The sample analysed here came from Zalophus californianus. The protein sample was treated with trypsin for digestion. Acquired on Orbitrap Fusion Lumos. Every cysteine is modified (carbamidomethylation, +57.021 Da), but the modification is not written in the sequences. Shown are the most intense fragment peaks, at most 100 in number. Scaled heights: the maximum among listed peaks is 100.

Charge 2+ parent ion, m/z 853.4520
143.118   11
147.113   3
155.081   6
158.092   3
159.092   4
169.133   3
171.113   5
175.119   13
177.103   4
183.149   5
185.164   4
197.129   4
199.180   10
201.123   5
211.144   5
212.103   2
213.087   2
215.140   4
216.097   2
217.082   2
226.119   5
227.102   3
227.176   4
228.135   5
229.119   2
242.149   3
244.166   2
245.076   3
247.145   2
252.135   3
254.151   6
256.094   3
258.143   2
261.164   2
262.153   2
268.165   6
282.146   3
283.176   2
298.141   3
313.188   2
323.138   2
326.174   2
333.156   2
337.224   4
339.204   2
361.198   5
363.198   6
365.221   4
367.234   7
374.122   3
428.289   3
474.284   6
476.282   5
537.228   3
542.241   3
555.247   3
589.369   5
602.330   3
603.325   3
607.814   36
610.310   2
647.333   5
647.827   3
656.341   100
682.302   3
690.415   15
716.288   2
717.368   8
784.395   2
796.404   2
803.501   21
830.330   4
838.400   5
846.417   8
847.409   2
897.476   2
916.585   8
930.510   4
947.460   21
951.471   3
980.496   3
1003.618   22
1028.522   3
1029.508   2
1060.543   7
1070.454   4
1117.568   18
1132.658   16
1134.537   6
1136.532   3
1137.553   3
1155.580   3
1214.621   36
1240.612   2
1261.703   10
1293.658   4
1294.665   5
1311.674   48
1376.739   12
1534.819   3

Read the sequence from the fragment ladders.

In neutral form, the 2+ precursor at m/z 853.4520 has a mass of 1704.889 Da.

y series, read from the C-terminus, beginning at water plus a proton (19.018):
y1 175.119: +156.101 = R
y2 361.198: +186.079 = W
y3 474.284: +113.086 = L/I
y4 603.325: +129.041 = E
y5 717.368: +114.043 = N
y6 846.417: +129.049 = E
y7 947.460: +101.043 = T
y8 1060.543: +113.083 = L/I
y9 1117.568: +57.025 = G
y10 1214.621: +97.053 = P
y11 1311.674: +97.053 = P
MH+ exceeds the last y ion by 394.22, corresponding to an unread stretch

Partial sequence: {394.22}PPGLTENELWR. L is written for L/I.

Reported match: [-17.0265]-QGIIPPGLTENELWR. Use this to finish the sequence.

Gap 394.22 -> [-17.0265]-QGII (394.222)
Peptide mass: 1704.884 Da (calculated).

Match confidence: very strong
Explained peaks: 155.08 int PG | 158.09 y1-NH3 | 159.09 Imm-W | 175.12 y1 | 183.15 int IP-CO | 197.13 int LT-H2O | 199.18 int II-CO | 211.14 int IP | 215.14 int LT | 227.18 int II | 252.14 int PPG | 254.15 a3 | 268.17 int PGL | 282.15 b3 | 361.20 y2 | 365.22 int IPPG | 474.28 y3 | 603.33 y4 | 607.81 y10++ | 647.33 y11-H2O++ | 647.83 y11-NH3++ | 656.34 y11++ | 717.37 y5 | 846.42 y6 | 947.46 y7 | 1060.54 y8 | 1117.57 y9 | 1214.62 y10 | 1293.66 y11-H2O | 1294.67 y11-H2O isotope | 1311.67 y11
Apparently also in the isolation window: GLGTDEESILTLLTSR/2 at m/z 852.96, with 171.11 b2 | 228.14 b3 | 262.15 y2 | 363.20 y3 | 476.28 y4 | 589.37 y5 | 690.42 y6 | 803.50 y7 | 916.59 y8 | 1003.62 y9 | 1132.66 y10 | 1261.70 y11 | 1376.74 y12